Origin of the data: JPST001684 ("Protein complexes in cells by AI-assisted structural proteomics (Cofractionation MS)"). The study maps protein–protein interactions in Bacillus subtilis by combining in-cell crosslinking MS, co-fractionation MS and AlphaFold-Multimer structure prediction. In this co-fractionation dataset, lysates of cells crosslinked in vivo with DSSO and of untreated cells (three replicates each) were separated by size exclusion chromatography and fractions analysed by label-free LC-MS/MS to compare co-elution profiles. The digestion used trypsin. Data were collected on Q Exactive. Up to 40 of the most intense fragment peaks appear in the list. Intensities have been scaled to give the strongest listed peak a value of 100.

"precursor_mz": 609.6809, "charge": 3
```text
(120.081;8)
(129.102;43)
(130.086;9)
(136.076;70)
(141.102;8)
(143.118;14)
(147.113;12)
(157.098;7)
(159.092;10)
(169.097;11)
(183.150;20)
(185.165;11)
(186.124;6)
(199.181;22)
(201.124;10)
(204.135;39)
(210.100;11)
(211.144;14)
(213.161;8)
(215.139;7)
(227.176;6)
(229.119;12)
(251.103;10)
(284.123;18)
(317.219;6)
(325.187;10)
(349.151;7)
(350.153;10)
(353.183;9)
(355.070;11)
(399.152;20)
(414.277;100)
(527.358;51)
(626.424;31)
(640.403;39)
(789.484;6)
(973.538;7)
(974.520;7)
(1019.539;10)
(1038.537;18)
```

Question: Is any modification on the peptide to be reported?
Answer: Modifications to report: none.

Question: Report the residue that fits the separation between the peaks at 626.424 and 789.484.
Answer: The step is 163.060; tyrosine (Y) has residue mass 163.063 and matches it.

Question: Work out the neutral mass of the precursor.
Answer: 1826.021 Da, calculated as (m/z − 1.00728) × 3.

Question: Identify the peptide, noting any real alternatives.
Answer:
1. LIKGEVPADDYVLPIGK - 99%

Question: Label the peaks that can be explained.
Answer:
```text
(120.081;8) ?
(129.102;43) y1-H2O
(130.086;9) y1-NH3
(136.076;70) imm(Y)
(141.102;8) PA-CO internal
(143.118;14) ?
(147.113;12) y1
(157.098;7) ?
(159.092;10) ?
(169.097;11) PA internal
(183.150;20) LP-CO internal
(185.165;11) VL-CO internal
(186.124;6) y2-H2O
(199.181;22) a2
(201.124;10) EV-CO internal
(204.135;39) y2
(210.100;11) ?
(211.144;14) LP internal
(213.161;8) VL internal
(215.139;7) ?
(227.176;6) b2
(229.119;12) EV internal
(251.103;10) ?
(284.123;18) PAD internal
(317.219;6) y3
(325.187;10) ?
(349.151;7) ?
(350.153;10) ?
(353.183;9) ?
(355.070;11) ?
(399.152;20) PADD internal
(414.277;100) ?
(527.358;51) y5
(626.424;31) y6
(640.403;39) b6
(789.484;6) y7
(973.538;7) ?
(974.520;7) ?
(1019.539;10) y9
(1038.537;18) ?
```

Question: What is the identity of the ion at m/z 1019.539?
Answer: The peak at m/z 1019.539 comes from y9, that is, the last 9 residues (DDYVLPIGK), charge 1+.

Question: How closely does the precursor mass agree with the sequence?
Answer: The theoretical value, m/z 609.6803, yields a relative error of +1.0 ppm.